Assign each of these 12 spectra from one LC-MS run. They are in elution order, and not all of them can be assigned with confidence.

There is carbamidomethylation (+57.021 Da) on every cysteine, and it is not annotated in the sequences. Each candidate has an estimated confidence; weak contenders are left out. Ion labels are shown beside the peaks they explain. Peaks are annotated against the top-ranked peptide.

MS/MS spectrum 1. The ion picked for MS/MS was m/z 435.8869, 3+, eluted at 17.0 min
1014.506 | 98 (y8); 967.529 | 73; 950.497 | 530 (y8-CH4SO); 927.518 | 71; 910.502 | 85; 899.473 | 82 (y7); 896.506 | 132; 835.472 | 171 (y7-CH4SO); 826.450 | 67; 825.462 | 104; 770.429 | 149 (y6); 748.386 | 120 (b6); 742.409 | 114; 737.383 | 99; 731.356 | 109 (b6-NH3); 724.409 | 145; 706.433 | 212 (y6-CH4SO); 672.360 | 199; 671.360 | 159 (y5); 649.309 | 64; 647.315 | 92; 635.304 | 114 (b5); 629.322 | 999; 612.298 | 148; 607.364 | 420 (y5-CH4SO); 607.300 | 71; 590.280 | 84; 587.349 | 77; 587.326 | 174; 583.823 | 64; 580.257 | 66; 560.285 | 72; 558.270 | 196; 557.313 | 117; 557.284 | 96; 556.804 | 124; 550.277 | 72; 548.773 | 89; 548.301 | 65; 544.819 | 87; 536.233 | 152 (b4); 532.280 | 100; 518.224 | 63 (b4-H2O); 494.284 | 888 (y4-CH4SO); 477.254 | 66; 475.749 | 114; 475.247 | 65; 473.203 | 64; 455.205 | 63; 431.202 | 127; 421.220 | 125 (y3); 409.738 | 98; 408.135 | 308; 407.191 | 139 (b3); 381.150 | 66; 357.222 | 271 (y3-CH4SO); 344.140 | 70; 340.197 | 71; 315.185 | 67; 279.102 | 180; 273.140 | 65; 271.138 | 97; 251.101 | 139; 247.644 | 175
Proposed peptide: KYDEVLHM(ox)VR (confidence 90%)

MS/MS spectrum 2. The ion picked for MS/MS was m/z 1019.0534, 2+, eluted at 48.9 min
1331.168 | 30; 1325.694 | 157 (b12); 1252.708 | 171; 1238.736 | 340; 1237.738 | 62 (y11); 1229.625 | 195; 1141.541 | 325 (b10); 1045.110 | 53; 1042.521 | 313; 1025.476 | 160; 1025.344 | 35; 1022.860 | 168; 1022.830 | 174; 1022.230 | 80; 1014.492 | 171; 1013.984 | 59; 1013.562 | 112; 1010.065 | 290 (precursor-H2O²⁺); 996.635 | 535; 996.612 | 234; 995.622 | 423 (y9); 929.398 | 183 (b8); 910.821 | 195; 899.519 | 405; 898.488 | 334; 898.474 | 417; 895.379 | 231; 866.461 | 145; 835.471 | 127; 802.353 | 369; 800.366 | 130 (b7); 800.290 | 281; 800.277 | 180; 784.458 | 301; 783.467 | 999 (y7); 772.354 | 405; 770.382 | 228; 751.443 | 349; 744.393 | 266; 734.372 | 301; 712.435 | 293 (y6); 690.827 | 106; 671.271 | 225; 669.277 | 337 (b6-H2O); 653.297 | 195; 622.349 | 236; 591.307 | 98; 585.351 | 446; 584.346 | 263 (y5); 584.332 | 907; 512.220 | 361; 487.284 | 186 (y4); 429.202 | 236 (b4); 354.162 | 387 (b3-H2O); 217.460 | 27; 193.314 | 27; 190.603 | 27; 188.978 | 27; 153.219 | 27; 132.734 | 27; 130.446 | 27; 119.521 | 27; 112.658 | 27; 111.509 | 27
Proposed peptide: EIEGEEIEIVLAKPPDKK (confidence 99%)

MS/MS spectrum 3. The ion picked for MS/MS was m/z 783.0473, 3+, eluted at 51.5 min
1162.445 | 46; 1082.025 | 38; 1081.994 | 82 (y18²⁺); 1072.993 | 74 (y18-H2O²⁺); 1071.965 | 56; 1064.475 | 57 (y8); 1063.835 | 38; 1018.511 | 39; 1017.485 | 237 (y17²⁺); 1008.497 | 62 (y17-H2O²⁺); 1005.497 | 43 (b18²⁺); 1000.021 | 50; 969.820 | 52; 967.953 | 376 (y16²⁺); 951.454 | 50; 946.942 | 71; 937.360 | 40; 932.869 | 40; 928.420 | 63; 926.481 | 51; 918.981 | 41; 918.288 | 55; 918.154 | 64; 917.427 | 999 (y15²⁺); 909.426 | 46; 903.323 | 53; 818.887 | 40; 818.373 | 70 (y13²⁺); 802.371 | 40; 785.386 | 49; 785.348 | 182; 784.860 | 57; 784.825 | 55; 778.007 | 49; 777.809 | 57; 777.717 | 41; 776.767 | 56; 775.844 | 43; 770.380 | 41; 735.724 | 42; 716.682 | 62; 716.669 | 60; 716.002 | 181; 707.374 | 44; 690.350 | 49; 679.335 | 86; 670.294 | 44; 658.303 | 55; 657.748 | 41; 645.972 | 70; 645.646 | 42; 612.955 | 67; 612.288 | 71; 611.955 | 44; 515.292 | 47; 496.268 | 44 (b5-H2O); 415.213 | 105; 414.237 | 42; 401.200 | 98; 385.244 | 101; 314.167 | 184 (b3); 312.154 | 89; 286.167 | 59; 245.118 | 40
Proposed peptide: ALEVTPTSSFLHHQMGLCYR (confidence 90%)

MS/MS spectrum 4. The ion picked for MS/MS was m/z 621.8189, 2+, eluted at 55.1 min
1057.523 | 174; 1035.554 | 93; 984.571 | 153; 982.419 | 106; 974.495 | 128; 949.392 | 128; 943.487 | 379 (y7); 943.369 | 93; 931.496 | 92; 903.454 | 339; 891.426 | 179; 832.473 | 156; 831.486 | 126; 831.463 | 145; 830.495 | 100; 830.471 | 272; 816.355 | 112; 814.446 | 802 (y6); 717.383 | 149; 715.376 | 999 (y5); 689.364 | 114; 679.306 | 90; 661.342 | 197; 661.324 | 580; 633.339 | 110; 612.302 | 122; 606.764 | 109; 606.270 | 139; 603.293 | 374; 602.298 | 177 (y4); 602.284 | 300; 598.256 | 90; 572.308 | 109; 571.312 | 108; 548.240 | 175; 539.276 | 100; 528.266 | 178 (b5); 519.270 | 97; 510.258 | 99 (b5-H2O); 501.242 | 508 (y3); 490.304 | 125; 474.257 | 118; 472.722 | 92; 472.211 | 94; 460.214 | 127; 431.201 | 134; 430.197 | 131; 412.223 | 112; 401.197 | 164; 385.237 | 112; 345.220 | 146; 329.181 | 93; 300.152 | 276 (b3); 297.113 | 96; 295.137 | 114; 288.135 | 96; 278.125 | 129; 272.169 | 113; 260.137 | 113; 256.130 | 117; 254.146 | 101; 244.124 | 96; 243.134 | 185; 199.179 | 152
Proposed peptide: ADLEVLTYYR (confidence 99%)

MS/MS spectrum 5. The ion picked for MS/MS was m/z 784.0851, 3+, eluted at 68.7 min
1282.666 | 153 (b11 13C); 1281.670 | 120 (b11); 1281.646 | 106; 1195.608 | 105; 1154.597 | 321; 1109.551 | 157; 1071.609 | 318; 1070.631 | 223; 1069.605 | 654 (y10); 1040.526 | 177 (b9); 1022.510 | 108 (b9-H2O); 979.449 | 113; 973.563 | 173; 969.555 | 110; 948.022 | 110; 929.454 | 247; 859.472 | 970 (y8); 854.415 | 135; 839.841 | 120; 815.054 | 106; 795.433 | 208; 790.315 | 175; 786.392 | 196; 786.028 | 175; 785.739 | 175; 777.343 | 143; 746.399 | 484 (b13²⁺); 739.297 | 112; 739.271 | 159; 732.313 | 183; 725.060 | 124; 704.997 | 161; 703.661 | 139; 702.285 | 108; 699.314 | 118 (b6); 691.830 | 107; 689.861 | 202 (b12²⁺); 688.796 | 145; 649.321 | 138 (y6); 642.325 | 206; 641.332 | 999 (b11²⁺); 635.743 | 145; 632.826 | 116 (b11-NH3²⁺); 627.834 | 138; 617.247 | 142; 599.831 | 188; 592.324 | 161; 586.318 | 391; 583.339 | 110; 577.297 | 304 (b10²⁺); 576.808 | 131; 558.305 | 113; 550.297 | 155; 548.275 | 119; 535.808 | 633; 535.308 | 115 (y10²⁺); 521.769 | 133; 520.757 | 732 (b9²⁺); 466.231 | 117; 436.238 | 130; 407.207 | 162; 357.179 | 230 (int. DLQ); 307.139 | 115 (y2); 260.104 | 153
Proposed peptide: HPPHTELLDLQPLPITALGCK (confidence 90%)

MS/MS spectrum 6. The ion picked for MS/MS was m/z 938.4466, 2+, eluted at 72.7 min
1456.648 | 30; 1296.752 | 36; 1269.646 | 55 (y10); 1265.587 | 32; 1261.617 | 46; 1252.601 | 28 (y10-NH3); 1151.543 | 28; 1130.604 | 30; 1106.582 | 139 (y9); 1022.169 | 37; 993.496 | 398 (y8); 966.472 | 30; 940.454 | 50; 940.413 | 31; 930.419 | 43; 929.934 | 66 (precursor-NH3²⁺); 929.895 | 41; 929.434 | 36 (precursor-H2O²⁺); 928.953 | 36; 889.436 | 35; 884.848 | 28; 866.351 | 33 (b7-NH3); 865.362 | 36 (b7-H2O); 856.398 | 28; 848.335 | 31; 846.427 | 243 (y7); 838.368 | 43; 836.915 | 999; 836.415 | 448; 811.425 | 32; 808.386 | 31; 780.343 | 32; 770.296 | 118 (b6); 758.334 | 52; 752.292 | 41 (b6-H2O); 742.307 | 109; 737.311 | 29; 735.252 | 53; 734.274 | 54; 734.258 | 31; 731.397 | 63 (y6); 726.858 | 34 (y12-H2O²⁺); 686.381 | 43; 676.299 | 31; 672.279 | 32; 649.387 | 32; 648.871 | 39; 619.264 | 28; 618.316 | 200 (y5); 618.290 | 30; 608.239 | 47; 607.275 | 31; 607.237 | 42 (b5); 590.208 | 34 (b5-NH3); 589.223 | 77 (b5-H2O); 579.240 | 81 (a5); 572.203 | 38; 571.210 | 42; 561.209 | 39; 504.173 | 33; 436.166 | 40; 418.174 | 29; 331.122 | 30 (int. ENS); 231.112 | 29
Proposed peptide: EFENSYIFDINTIDR (confidence 90%)

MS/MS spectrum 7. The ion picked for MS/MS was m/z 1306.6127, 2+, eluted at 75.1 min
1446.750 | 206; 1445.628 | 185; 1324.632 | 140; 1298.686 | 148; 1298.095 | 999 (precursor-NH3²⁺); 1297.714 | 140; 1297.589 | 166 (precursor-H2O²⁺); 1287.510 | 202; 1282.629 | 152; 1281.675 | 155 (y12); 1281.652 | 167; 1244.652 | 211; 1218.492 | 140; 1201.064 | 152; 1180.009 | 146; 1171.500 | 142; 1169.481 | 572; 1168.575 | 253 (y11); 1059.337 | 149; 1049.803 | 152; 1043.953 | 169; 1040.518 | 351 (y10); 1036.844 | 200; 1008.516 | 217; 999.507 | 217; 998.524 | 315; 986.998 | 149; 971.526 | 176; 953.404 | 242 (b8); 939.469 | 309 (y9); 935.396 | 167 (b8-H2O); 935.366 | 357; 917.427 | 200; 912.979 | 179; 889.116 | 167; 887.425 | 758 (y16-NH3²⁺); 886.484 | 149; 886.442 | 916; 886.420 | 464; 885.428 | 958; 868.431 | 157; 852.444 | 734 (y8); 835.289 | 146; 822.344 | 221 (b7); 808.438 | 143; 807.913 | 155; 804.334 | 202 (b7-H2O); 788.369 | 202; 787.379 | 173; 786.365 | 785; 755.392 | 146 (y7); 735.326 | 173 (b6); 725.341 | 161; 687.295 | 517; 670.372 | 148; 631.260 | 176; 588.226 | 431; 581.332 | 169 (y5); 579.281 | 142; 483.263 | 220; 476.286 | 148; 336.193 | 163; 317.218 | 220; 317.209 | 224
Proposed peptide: TIEDFESMNTYLQTSPSSVFTSK (confidence 90%)

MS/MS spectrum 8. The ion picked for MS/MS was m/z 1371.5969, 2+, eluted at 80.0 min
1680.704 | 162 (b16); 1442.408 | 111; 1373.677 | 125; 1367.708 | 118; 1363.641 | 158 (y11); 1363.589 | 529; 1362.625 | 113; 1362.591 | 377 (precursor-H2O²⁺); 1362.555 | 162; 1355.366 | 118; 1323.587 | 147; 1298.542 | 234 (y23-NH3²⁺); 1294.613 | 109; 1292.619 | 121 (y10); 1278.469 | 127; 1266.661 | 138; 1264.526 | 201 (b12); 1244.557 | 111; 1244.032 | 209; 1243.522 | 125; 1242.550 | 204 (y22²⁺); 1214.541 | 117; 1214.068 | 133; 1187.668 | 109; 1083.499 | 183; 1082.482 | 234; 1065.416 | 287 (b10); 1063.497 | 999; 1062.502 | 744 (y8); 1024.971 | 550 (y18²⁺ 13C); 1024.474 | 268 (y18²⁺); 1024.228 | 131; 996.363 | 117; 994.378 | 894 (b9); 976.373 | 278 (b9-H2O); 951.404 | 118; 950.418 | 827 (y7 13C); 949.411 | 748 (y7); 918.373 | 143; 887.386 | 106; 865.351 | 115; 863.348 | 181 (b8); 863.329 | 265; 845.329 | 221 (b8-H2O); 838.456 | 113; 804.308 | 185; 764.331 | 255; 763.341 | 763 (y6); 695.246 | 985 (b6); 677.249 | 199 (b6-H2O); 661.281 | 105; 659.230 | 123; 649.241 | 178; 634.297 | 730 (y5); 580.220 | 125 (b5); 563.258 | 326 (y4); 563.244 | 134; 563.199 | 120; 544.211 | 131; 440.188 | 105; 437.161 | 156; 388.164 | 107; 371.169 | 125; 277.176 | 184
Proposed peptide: EEGYTDPAMAAQDAMVLWEACQQK (confidence 99%)

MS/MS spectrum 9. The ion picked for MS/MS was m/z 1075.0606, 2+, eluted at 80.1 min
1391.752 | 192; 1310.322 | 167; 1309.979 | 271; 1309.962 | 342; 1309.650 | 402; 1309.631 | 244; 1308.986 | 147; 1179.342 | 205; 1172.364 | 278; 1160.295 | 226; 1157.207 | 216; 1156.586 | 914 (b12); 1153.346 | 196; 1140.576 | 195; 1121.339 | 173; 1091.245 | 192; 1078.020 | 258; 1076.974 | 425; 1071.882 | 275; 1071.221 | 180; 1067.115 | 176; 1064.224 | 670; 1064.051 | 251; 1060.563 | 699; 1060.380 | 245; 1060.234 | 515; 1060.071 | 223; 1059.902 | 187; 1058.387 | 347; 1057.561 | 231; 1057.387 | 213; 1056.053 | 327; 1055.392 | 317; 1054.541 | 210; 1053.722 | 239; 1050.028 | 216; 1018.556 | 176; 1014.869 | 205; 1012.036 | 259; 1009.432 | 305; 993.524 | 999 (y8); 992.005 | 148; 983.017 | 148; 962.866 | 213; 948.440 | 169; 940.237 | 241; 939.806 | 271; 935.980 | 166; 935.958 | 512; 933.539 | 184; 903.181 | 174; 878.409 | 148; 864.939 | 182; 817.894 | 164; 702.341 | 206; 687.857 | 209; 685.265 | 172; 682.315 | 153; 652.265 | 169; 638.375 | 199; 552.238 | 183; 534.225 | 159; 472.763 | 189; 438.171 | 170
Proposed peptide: GQLGSTQSQGLVPCVMFVLK (confidence 60%)

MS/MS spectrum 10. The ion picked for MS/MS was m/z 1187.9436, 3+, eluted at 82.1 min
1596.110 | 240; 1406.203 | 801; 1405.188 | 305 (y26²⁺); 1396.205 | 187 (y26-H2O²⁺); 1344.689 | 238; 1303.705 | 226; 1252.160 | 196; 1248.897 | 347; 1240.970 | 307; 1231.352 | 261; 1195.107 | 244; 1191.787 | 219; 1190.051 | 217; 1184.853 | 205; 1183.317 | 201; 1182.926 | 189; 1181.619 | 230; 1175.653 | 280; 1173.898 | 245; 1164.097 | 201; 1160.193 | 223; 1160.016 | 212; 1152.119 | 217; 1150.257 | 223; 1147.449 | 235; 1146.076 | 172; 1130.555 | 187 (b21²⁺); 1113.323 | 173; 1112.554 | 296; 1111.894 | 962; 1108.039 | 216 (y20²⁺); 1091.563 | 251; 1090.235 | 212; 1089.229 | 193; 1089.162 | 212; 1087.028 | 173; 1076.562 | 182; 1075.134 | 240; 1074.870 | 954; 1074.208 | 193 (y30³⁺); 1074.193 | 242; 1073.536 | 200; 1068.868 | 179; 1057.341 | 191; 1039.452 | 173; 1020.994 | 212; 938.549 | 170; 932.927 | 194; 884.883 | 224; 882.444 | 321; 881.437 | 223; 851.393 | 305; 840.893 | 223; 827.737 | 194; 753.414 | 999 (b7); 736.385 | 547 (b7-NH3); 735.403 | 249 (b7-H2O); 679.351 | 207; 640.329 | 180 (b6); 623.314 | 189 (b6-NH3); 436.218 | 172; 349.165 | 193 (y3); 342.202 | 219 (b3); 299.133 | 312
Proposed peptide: LDLPSNLPGLILTSEHCNEGVQLPLSSLSQDSK (confidence 60%)

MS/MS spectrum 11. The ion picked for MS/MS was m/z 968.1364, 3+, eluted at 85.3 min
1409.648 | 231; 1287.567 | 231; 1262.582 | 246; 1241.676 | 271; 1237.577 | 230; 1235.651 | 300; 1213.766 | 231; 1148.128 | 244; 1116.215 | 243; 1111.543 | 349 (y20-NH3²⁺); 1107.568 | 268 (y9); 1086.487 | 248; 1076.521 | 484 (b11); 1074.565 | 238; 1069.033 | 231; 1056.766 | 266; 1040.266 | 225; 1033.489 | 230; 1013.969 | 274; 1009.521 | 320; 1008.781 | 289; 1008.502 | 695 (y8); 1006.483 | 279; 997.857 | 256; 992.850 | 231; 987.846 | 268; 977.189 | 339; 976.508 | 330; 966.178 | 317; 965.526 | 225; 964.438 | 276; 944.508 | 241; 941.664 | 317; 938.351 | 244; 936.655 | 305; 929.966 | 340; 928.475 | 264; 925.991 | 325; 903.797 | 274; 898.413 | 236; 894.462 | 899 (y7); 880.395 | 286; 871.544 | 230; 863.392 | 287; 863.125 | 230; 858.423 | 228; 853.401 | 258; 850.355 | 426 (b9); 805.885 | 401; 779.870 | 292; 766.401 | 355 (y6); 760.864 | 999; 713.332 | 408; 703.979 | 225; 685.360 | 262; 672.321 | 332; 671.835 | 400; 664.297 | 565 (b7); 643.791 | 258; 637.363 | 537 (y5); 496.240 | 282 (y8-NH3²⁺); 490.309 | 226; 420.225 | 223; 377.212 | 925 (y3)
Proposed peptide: TPSSYGAGELLDFSLADAVNQEFLTTR (confidence 90%)

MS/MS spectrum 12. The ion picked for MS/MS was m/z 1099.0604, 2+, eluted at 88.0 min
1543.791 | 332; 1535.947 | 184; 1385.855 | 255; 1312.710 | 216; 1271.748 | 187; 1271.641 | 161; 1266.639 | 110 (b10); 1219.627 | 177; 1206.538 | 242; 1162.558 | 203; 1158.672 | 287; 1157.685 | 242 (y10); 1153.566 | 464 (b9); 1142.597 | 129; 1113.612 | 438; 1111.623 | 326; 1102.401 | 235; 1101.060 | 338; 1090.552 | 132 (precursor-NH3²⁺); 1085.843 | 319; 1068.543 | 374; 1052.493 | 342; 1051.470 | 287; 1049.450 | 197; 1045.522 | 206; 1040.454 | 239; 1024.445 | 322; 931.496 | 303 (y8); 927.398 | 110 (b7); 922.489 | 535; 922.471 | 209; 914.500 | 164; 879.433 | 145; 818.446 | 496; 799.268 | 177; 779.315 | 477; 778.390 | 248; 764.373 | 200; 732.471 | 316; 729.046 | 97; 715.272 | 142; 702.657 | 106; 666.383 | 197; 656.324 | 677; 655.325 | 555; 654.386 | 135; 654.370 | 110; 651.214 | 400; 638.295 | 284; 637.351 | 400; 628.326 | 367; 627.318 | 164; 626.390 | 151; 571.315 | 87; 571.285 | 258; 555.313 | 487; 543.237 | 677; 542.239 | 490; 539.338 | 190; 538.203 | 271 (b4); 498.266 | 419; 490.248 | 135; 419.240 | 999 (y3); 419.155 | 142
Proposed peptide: M(ox)FENEFLLLLNSPTIPFR (confidence 90%)

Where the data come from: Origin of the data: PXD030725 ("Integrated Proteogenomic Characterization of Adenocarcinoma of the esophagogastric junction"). Species: Homo sapiens. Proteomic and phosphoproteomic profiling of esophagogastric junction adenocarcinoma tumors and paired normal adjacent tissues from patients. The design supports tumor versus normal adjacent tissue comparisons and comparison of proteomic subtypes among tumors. The sample: material: esophagogastric junction tissue. Peptides were generated by digestion with trypsin. Instrument = autoflex.